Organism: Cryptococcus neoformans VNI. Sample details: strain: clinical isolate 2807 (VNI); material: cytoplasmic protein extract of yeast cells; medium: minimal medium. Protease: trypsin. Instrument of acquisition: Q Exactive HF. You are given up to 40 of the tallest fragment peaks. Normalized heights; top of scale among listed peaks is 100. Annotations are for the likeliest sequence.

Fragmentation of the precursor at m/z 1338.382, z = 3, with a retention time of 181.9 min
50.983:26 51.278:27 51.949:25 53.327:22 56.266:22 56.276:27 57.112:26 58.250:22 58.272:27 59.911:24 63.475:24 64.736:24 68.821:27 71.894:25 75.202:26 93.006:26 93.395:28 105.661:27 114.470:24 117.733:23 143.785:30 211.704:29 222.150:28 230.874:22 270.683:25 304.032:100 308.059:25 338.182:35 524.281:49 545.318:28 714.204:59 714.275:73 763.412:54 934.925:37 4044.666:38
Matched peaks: y2+ +YR 338.182, y4+ +SV 524.281, y7+ +PAA 763.412
ID: ASTNITGLAVHPDPLPALTSIYTSTLSSLSQLPAASVYR
Match confidence: uncertain
Neutral mass: 4012.124 Da